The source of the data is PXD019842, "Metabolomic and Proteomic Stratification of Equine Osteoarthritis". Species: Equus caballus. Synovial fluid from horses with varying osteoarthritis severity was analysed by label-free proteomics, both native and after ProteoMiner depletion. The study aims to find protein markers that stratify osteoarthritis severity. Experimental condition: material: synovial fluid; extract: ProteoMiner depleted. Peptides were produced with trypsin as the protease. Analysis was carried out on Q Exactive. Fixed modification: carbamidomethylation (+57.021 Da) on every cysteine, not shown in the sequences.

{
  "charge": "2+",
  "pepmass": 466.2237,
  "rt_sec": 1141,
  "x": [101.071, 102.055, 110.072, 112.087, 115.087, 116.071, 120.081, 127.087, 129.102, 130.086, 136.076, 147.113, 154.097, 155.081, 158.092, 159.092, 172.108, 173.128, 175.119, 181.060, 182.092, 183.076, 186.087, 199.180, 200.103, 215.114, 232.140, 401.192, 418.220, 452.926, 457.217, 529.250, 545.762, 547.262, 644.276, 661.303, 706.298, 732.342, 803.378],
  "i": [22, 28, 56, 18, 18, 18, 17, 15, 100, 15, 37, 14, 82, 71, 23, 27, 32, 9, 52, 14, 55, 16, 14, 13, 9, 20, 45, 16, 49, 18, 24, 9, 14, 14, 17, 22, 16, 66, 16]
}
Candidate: QAANEWGR (prob. 0.99)
Bonds covered: 7 of 7
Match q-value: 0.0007
Observed mass: 930.433 Da
Termini: one end was not made by the enzyme
Order not shown by the fragments: none
Assigned peaks: y6 732.34, b2-H2O 182.09, y1 175.12, y3 418.22, y2 232.14, a2 172.11, Imm-E 102.06, Imm-W 159.09, prec-H2O++ 457.22, y1-NH3 158.09, y5 661.30, a1 101.07, y2-NH3 215.11, Imm-R-NH3 112.09, y5-NH3 644.28, y3-NH3 401.19, y7 803.38, b2-NH3 183.08, internal AN 186.09, y4 547.26, b2 200.10, y4-H2O 529.25